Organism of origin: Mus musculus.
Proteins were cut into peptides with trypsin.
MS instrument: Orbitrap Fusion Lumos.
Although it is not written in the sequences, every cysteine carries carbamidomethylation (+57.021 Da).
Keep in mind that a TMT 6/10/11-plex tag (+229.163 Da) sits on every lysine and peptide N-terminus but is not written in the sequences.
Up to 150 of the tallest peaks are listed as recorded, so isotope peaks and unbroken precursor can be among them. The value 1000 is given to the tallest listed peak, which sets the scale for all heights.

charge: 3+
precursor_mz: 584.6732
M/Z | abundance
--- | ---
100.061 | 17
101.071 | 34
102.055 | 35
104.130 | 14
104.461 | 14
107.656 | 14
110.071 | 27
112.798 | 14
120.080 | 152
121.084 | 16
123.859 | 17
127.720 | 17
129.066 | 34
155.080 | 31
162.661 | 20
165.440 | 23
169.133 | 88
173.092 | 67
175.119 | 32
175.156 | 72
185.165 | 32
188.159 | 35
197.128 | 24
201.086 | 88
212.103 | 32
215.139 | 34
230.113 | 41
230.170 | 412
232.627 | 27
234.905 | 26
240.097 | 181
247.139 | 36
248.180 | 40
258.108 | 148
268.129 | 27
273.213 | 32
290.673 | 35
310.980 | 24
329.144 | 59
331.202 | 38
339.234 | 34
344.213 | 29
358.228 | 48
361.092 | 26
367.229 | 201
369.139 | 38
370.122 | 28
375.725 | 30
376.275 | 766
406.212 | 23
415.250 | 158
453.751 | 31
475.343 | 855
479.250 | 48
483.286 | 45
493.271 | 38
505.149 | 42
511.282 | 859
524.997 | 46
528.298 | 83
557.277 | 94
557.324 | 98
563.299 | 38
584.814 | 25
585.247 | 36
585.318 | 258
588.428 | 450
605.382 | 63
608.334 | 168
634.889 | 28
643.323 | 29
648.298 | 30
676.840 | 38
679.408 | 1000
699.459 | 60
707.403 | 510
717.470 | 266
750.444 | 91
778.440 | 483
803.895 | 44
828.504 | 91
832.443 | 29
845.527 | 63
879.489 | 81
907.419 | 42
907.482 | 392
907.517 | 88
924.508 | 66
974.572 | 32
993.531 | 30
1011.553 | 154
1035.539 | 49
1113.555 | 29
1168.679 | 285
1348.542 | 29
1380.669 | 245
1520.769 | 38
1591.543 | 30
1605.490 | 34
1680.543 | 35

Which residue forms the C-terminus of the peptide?
Lysine (K).

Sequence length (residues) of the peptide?
Its length is 12 residues.

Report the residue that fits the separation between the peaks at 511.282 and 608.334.
With a residue mass of 97.053, proline (P) matches the gap of 97.052.

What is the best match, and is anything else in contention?
  HSGPVAEQEIVK	confident, 99%

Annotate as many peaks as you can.
101.071: imm Q | 102.055: imm E | 110.071: imm H | 155.080: internal-GP | 169.133: internal-PV-CO | 173.092: internal-AE-CO | 197.128: internal-PV | 201.086: internal-AE | 230.113: internal-EQ-CO | 230.170: tag ion | 240.097: internal-EQ-H2O | 247.139: b3-H2O^2 | 258.108: internal-EQ | 329.144: internal-AEQ | 339.234: a1 | 367.229: b1 | 376.275: y1 | 475.343: y2 | 483.286: a3 | 493.271: b3-H2O | 511.282: b3 | 588.428: y3 | 608.334: b4 | 679.408: a5 | 699.459: y4-H2O | 707.403: b5 | 717.470: y4 | 750.444: a6 | 778.440: b6 | 828.504: y5-NH3 | 845.527: y5 | 879.489: a7 | 907.482: b7 | 974.572: y6 | 1035.539: b8

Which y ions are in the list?
y1, y2, y3, y4, y5 and y6.

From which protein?
Indolethylamine N-methyltransferase (Inmt, P40936), residues 29 to 40.

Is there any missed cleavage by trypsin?
None were missed.